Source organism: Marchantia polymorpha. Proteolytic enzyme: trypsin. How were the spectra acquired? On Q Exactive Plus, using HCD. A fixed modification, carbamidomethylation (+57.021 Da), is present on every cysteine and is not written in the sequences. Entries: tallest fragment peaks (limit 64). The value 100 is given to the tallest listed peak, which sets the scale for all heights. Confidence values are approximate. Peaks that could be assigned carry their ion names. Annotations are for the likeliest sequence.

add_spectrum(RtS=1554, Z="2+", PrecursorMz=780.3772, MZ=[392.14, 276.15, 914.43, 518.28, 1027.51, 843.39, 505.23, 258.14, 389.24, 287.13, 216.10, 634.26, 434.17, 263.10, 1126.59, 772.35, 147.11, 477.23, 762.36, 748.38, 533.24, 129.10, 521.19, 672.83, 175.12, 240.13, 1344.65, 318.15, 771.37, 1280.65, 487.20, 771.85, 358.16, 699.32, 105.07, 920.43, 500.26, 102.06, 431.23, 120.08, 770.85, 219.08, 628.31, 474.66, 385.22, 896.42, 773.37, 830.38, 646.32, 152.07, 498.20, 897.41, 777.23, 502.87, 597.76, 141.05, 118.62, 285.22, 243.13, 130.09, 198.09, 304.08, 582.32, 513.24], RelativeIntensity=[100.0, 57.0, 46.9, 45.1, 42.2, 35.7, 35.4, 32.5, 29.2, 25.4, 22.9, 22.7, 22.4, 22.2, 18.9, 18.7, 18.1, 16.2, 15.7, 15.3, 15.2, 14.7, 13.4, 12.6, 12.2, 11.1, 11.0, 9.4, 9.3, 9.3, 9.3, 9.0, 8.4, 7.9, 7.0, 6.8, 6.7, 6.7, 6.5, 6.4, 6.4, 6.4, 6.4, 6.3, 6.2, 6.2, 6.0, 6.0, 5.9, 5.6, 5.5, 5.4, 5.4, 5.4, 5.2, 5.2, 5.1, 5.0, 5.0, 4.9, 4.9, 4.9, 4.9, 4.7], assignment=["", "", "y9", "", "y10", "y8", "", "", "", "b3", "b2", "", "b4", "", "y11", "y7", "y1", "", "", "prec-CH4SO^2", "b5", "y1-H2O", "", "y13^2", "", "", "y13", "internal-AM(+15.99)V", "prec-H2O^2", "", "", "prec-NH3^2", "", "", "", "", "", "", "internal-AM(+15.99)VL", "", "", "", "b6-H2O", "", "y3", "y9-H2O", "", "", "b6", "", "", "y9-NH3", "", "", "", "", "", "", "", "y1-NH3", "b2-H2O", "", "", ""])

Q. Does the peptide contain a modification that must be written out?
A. Yes, oxidation on M4.

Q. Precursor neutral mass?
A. Result 1558.740 Da; calc: (m/z − 1.00728) × 2.

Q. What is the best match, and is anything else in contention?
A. SQAM(+15.99)VLAASNADHTK, firm

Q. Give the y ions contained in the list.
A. y1, y3, y7, y8, y9, y10, y11 and y13.

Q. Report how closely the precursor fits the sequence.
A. With a calculated m/z of 780.3778, the error comes to -0.7 ppm.

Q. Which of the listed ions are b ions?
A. b2, b3, b4, b5 and b6.